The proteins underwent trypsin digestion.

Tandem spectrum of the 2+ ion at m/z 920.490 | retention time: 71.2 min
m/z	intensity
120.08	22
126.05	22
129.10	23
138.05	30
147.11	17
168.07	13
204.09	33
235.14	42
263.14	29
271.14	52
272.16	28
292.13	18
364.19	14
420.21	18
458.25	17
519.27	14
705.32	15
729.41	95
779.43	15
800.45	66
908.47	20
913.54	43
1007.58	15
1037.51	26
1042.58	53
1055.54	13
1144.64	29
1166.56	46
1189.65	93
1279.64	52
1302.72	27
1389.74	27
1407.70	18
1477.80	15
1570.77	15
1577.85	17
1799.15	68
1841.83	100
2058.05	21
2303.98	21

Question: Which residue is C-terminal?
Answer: K, lysine.

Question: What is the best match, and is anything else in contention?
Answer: YVTSSLFELAPLVDSAK
P(correct): 99%
Next best: -

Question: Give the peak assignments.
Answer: 147.11: y1+, 420.21: y4+, 729.41: y7+, 800.45: y8+, 913.54: y9+, 1042.58: y10+, 1189.65: y11+, 1302.72: y12+, 1577.85: y15+, 263.14: b2+, 364.19: b3+, 235.14: a2+, 120.08: imm. F